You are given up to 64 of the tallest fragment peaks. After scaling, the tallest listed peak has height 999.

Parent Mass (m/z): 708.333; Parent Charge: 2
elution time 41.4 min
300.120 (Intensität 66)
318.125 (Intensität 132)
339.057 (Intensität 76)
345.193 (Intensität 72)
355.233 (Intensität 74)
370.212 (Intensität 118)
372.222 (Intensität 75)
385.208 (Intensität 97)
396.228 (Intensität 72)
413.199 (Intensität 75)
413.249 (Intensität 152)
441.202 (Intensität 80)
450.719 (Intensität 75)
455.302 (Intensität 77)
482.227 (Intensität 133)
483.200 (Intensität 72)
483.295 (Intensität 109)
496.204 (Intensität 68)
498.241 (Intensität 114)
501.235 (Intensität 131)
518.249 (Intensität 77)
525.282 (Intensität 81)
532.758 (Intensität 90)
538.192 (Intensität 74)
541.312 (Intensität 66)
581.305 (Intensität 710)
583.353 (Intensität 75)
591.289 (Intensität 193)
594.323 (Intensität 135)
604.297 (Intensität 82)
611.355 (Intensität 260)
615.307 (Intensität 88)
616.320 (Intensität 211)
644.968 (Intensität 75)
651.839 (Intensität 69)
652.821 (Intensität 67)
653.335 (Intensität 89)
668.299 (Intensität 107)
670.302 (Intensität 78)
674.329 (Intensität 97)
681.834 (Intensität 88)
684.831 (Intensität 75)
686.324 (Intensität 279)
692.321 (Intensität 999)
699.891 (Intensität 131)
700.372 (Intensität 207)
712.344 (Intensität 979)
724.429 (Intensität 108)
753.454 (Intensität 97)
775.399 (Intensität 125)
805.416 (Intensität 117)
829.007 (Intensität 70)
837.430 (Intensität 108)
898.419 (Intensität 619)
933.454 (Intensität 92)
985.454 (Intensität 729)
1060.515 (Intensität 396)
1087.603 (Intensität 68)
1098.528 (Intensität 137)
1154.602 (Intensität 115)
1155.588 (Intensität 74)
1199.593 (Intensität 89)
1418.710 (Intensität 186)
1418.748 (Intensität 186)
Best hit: ESTLSWMGSVYR
Est. probability: 0.99
PTMs: none
Chemical formula: C62H94N16O20S
Matched intensity: 39%
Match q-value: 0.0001
Protein: Signal peptide peptidase A (sppA, A0A0H3C8B4)
Protein's organism: Caulobacter vibrioides
Fragment matches:
  581.305 y(5)
  712.344 y(6) +M
  898.419 y(7) +W
  985.454 y(8) +S
  1098.528 y(9) +L
  1199.593 y(10) +T
  318.125 b(3) +EST
  518.249 b(5) +LS
  441.202 y(7)-NH3 2+
  591.289 y(10)-H2O 2+
  300.120 b(3)-H2O
  413.199 b(4)-H2O
  686.324 b(6)-H2O

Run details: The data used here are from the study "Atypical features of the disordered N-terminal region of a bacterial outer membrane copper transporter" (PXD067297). Sample organism: Caulobacter vibrioides NA1000. Sample details: strain: NA1000; medium: PYE. Digestion enzyme: trypsin. MS instrument: timsTOF Pro.